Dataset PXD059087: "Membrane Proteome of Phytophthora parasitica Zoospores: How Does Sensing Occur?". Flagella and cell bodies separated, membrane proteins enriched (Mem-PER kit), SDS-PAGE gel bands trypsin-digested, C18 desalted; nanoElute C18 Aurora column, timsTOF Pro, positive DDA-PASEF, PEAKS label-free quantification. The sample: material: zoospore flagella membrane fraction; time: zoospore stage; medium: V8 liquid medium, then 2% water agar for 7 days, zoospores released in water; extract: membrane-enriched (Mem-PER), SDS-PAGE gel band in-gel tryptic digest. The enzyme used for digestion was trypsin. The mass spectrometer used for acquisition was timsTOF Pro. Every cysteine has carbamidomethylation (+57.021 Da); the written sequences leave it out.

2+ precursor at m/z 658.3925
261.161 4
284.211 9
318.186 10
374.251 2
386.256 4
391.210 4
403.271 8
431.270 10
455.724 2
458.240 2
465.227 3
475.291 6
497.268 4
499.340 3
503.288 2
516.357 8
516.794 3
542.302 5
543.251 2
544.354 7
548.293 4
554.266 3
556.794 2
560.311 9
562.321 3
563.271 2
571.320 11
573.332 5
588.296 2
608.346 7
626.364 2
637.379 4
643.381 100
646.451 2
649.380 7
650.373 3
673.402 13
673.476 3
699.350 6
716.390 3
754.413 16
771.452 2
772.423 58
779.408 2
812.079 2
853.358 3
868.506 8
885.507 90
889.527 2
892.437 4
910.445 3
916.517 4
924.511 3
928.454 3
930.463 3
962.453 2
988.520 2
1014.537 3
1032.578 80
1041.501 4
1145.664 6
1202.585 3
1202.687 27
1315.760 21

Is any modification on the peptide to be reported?
No modifications to list.

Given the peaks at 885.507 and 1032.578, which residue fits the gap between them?
Taking the difference yields 147.071, in agreement with phenylalanine (F), residue mass 147.068.

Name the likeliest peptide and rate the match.
IGLFLEPATLNK
Posterior probability: 99%
Other possibilities: n/a

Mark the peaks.
261.161: y2 +NK
475.291: y4 +TL
643.381: y6 +PA
772.423: y7 +E
885.507: y8 +L
1032.578: y9 +F
516.794: y9^2+
1145.664: y10 +L
573.332: y10^2+
1202.687: y11 +G
431.270: b4
544.354: b5 +L
673.402: b6 +E
754.413: y7-H2O
403.271: a4
516.357: a5
649.380: p-H2O^2+
318.186: int. GLF
503.288: int. LFLE

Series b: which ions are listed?
b4, b5 and b6.

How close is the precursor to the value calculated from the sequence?
Error +11.9 ppm vs. calculated m/z 658.3846.